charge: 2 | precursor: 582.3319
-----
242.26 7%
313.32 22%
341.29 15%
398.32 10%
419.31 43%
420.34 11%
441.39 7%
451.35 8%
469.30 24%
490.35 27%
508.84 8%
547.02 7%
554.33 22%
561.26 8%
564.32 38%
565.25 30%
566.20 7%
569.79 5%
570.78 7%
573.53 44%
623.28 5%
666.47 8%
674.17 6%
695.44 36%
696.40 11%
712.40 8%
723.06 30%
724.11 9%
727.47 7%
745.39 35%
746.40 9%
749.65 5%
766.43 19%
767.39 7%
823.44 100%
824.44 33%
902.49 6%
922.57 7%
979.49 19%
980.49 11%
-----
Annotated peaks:
419.31 → y(3)
695.44 → y(5)
766.43 → y(6)
823.44 → y(7)
922.57 → y(8)
979.49 → y(9)
490.35 → y(9)++
547.02 → y(10)++
242.26 → b(3)
341.29 → b(4)
398.32 → b(5)
469.30 → b(6)
745.39 → b(8)
564.32 → y(4)-H2O
451.35 → b(6)-H2O
727.47 → b(8)-H2O
313.32 → a(4)
441.39 → a(6)
573.53 → precursor-H2O++
420.34 → y(3) isotope
696.40 → y(5) isotope
746.40 → b(8) isotope
767.39 → y(6) isotope
824.44 → y(7) isotope
980.49 → y(9) isotope
Top hit: AIGVGALYPFR [0.99]
Modified residues: none; Chemical formula: C56H86N14O13; Theoretical neutral mass: 1162.6499 Da; Share of listed intensity explained: 77%; Cleavages seen: 7 of 10; Observed mass: 1162.649 Da; Order not fixed by the main ion series: L7-Y8, P9-R11

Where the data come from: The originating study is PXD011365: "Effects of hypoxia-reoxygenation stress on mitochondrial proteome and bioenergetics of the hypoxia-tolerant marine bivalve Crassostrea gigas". Sampled organism(s): Magallana gigas. Conditions of this sample: material: gill mitochondria; extract: phosphoprotein-enriched mitochondrial proteins. Cleavage enzyme: trypsin. Low-resolution MS/MS; allow 0.5 m/z on fragment masses.